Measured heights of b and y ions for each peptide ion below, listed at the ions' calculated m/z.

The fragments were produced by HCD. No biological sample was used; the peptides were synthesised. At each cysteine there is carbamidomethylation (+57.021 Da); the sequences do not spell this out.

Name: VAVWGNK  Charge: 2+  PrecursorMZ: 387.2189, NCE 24
147.113 | 30 (y1); 171.113 | 629 (b2); 261.156 | 60 (y2); 270.181 | 80 (b3); 302.166 | 220 (y5^2); 318.177 | 260 (y3);
456.261 | 10 (b4); 504.257 | 689 (y4); 603.325 | 999 (y5); 674.362 | 699 (y6)

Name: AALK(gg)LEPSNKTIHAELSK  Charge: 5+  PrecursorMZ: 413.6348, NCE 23
143.081 | 150 (b2); 147.113 | 40 (y1); 234.145 | 10 (y2); 249.655 | 70 (b4^2); 256.166 | 40 (b3); 274.158 | 20 (y5^2);
342.687 | 30 (y6^2); 347.229 | 20 (y3); 370.719 | 20 (b6^2); 380.884 | 20 (y10^3); 399.229 | 30 (y7^2); 409.895 | 20 (y11^3);
442.245 | 999 (y12^3); 449.753 | 40 (y8^2); 462.761 | 30 (b8^2); 476.271 | 30 (y4); 498.303 | 40 (b4); 513.801 | 30 (y9^2);
522.954 | 110 (y14^3); 547.309 | 80 (y5); 570.822 | 50 (y10^2); 603.667 | 100 (y15^3); 611.388 | 20 (b5); 614.338 | 100 (y11^2);
662.865 | 470 (y12^2); 684.367 | 30 (y6); 727.386 | 20 (y13^2)

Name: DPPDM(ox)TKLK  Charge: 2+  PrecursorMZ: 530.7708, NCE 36
147.113 | 250 (y1); 213.087 | 340 (b2); 260.197 | 90 (y2); 310.140 | 60 (b3); 388.292 | 60 (y3); 424.731 | 320 (y7^2);
473.257 | 859 (y8^2); 489.340 | 70 (y4); 636.375 | 110 (y5); 751.402 | 170 (y6); 848.455 | 999 (y7)

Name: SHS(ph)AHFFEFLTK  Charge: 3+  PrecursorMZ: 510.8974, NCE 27
147.113 | 619 (y1); 225.098 | 519 (b2); 248.160 | 579 (y2); 300.600 | 999 (b5^2); 361.245 | 130 (y3); 374.134 | 529 (b6^2);
392.097 | 80 (b3); 392.716 | 90 (y6^2); 447.668 | 220 (b7^2); 466.250 | 250 (y7^2); 508.313 | 310 (y4); 512.190 | 859 (b8^2);
534.779 | 170 (y8^2); 570.298 | 170 (y9^2); 585.724 | 779 (b9^2); 600.193 | 629 (b5); 637.356 | 569 (y5); 642.266 | 220 (b10^2);
653.797 | 400 (y10^2); 692.790 | 130 (b11^2); 747.261 | 130 (b6); 784.424 | 949 (y6); 931.492 | 539 (y7); 1023.372 | 170 (b8);
1170.440 | 150 (b9)

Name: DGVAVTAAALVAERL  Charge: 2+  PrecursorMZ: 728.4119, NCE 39
132.102 | 10 (y1); 173.056 | 100 (b2); 272.124 | 999 (b3); 288.203 | 170 (y2); 343.161 | 450 (b4); 417.246 | 60 (y3);
442.230 | 30 (b5); 488.283 | 160 (y4); 543.277 | 10 (b6); 587.351 | 210 (y5); 685.352 | 10 (b8); 700.435 | 180 (y6);
771.472 | 250 (y7); 842.509 | 310 (y8); 913.547 | 330 (y9); 1014.594 | 729 (y10); 1113.663 | 240 (y11); 1184.700 | 200 (y12)

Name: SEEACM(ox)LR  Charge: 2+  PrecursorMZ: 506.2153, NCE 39
175.119 | 512 (y1); 217.082 | 999 (b2); 288.203 | 256 (y2); 298.138 | 128 (y4^2); 333.657 | 13 (y5^2); 346.124 | 141 (b3);
435.238 | 192 (y3); 595.269 | 256 (y4); 666.306 | 333 (y5); 795.349 | 243 (y6)

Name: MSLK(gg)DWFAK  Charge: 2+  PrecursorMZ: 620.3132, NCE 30
147.113 | 390 (y1); 218.150 | 490 (y2); 219.080 | 420 (b2); 332.164 | 40 (b3); 365.218 | 290 (y3); 454.735 | 180 (y6^2);
511.277 | 849 (y7^2); 551.298 | 490 (y4); 554.793 | 579 (y8^2); 574.302 | 130 (b4); 666.325 | 799 (y5); 689.329 | 110 (b5);
875.408 | 150 (b6); 908.462 | 999 (y6); 1021.547 | 629 (y7); 1093.514 | 110 (b8); 1108.579 | 729 (y8)

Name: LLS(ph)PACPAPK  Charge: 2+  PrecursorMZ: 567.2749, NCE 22
147.113 | 100 (y1); 227.175 | 509 (b2); 244.166 | 200 (y2); 315.203 | 90 (y3); 370.692 | 110 (y7^2); 394.174 | 639 (b3);
412.255 | 330 (y4); 454.191 | 220 (y8^2); 510.733 | 320 (y9^2); 562.264 | 70 (b5); 572.286 | 210 (y5); 643.323 | 130 (y6);
722.294 | 50 (b6); 740.376 | 999 (y7); 890.384 | 90 (b8); 907.374 | 929 (y8); 1020.458 | 60 (y9)

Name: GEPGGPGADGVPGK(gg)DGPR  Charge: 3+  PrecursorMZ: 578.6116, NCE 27
187.071 | 90 (b2); 329.193 | 70 (y3); 341.146 | 20 (b4); 398.167 | 30 (b5); 420.720 | 999 (y7^2); 444.220 | 30 (y4);
552.241 | 70 (b7); 668.834 | 80 (y13^2); 686.358 | 10 (y5); 697.345 | 50 (y14^2); 725.855 | 50 (y15^2); 743.379 | 50 (y6);
774.382 | 450 (y16^2); 795.327 | 20 (b10); 840.432 | 639 (y7); 894.395 | 20 (b11); 996.522 | 30 (y9); 1111.549 | 20 (y10)

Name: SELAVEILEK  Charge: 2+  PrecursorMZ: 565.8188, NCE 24
147.113 | 50 (y1); 217.082 | 280 (b2); 276.155 | 50 (y2); 330.166 | 480 (b3); 389.239 | 30 (y3); 401.203 | 140 (b4);
457.781 | 160 (y8^2); 500.271 | 60 (b5); 502.324 | 50 (y4); 522.303 | 20 (y9^2); 631.366 | 290 (y5); 730.435 | 450 (y6);
742.398 | 20 (b7); 801.472 | 999 (y7); 914.556 | 230 (y8)

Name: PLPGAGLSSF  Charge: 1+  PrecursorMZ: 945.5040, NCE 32
166.086 | 20 (y1); 211.144 | 50 (b2); 253.118 | 30 (y2); 340.150 | 30 (y3); 365.218 | 20 (b4); 436.255 | 30 (b5);
453.234 | 20 (y4); 493.277 | 50 (b6); 581.293 | 20 (y6); 606.361 | 70 (b7); 693.393 | 30 (b8); 735.367 | 999 (y8);
848.451 | 40 (y9)